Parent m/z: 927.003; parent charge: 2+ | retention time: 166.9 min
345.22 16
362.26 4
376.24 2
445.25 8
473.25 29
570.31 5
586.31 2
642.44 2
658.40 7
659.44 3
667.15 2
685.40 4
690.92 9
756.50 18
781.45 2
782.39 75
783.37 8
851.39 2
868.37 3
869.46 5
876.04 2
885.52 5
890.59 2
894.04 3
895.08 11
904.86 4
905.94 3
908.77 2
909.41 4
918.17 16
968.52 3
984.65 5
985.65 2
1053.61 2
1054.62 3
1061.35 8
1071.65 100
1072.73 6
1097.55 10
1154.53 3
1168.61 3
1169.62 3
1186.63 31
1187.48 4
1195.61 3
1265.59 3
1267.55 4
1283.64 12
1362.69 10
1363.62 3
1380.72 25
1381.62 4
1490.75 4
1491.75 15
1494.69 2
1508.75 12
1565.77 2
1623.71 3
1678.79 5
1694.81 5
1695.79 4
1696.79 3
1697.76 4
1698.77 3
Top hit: [TMT6plex]-DQPPN[Deamidated]SVEGLLNALR, almost certain, 99%
Calculated monoisotopic mass: 1851.9893 Da; Intensity explained: 82%; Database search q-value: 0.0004; Protein match: CYFIP-related Rac1 interactor B (CYRIB, Q9NUQ9); Location: 290-304; Organism: Homo sapiens; Order not fixed by the main ion series: L11-N12
Peak identities:
345.22 → b1
445.25 → a2
473.25 → y4 or b2
570.31 → b3
586.31 → y5
642.44 → y12++
690.92 → y13++
756.50 → y7
782.39 → b5
783.37 → b5 13C
851.39 → b6-H2O
869.46 → b6
885.52 → y8
918.17 → precursor-H2O++
968.52 → b7
984.65 → y9
985.65 → y9 13C
1053.61 → y10-H2O
1054.62 → y10-NH3
1071.65 → y10
1072.73 → y10 13C
1097.55 → b8
1154.53 → b9
1168.61 → y11-H2O
1186.63 → y11
1187.48 → y11 13C
1265.59 → y12-H2O
1267.55 → b10
1283.64 → y12
1362.69 → b11-H2O or y13-H2O
1380.72 → y13 or b11
1490.75 → y14-H2O
1491.75 → y14-NH3
1494.69 → b12
1508.75 → y14
1565.77 → b13
1678.79 → b14

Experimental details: The sample is from Homo sapiens. The sample: run type: fraction series; strain: Jurkat; material: cells; health: T-cell acute lymphoblastic leukemia cell line; time: 4 hours; tmt channels: vehicle (DMSO) x3, ALV1 1 µM, ALV2 1 µM; fraction: 3. Digest: trypsin. Instrument and fragmentation method: Orbitrap Fusion Lumos, CID. Fragment masses are of low resolution, good to about 0.5 m/z.